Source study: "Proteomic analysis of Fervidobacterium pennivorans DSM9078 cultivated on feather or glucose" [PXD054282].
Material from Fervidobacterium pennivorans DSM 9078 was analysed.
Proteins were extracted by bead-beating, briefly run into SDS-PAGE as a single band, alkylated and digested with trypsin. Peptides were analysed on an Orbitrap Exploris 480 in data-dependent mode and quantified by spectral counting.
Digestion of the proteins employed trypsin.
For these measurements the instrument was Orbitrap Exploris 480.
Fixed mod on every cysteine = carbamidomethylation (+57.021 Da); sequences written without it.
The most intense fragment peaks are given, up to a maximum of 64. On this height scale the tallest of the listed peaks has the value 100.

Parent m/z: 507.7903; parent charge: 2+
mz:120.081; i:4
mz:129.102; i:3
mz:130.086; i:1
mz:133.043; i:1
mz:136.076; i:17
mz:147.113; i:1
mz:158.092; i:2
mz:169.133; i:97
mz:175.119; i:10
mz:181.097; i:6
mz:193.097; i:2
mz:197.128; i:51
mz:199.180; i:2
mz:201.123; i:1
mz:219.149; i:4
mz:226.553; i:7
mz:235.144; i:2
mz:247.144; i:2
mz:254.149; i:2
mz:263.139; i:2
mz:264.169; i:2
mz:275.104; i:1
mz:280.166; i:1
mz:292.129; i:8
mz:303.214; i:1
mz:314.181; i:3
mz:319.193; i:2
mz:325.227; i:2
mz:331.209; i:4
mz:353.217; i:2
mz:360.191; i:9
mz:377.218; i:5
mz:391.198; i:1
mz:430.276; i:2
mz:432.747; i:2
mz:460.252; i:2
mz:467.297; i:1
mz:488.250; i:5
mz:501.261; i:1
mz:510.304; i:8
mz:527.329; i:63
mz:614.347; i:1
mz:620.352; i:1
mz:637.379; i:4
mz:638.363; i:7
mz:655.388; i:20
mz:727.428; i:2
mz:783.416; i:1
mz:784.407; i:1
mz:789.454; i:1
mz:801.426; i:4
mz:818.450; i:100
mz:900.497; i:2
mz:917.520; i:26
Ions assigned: 175.119 y1 +R; 331.209 y3 +GV; 430.276 y4 +V; 527.329 y5 +P; 264.169 y5²⁺; 655.388 y6 +Q; 818.450 y7 +Y; 917.520 y8 +V; 197.128 b2 +PV; 360.191 b3 +Y; 488.250 b4 +Q; 158.092 y1-NH3; 314.181 y3-NH3; 510.304 y5-NH3; 638.363 y6-NH3; 801.426 y7-NH3; 900.497 y8-NH3; 169.133 a2; 460.252 a4; 235.144 internal VY-CO; 254.149 internal PVG; 263.139 internal VY; 292.129 internal YQ; 353.217 internal PVGV; 391.198 internal VYQ; 136.076 immonium Y
Rank 1: PVYQPVGVR
Chance of being right: 0.99
Modified residues: none | Chemical formula: C47H75N13O12 | Theoretical neutral mass: 1013.5658 Da | Error: +0.2 ppm | Bonds covered: 7 of 8 | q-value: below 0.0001 | Protein's organism: Fervidobacterium pennivorans | Precursor neutral mass: 1013.566 Da | Specificity: one end was not made by the enzyme | Order taken from the database: G7-V8